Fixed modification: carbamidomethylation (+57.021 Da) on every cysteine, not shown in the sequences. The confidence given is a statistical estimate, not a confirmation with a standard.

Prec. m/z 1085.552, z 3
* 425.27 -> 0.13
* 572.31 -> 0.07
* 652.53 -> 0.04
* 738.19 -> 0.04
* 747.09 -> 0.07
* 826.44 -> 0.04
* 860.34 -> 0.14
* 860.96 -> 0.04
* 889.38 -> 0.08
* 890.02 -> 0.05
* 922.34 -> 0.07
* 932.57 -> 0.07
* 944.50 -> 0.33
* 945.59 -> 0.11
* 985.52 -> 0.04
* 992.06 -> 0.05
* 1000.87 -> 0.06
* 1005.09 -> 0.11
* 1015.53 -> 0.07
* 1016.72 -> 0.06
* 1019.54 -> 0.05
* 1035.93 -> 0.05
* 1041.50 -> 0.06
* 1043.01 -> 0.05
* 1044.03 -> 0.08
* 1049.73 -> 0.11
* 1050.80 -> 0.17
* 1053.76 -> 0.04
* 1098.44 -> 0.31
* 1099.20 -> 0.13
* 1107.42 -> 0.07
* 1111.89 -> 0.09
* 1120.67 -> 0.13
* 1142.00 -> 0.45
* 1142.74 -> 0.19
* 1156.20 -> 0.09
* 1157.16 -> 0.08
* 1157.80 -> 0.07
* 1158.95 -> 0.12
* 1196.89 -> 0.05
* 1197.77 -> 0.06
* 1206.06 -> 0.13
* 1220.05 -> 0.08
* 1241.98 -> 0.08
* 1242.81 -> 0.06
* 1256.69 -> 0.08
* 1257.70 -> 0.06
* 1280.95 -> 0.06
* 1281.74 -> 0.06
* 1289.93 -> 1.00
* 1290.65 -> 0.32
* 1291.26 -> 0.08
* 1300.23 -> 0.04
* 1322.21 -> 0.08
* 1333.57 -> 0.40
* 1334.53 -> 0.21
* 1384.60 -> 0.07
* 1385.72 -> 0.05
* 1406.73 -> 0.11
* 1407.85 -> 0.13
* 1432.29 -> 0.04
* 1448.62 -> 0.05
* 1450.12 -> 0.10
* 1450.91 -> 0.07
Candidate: [Formyl]-VDLSFSPAQSPPASHAHLQVAAAPQSLCALR
Probability: 80%
Close rivals: VDLS[Formyl]FSPAQSPPASHAHLQVAAAPQSLCALR 5%
Protein's organism: Homo sapiens; Neutral mass: 3253.634 Da
Peak labels for the first candidate: 1289.93 -> y25++; 1142.00 -> y22++; 1333.57 -> y26++; 944.50 -> y8+; 1098.44 -> y21++; 860.34 -> y25+++; 1206.06 -> y23++; 425.27 -> b4-H2O+; 1120.67 -> b22++; 1049.73 -> y20++ or b20++; 945.59 -> y8+ isotope; 1406.73 -> y27++; 1005.09 -> y29+++; 1450.12 -> y28++; 1156.20 -> b23++; 1256.69 -> y12+; 1015.53 -> y9+; 572.31 -> b5-H2O+; 1257.70 -> y12+ isotope; 1448.62 -> b28++

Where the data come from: Organism: Homo sapiens. The sample: material: blood plasma, immunodepleted of 14 abundant proteins. Proteins were proteolysed with trypsin. Fragmentation was carried out by CID, with LTQ Orbitrap Elite as the instrument. Fragment m/z values are accurate only to about 0.5.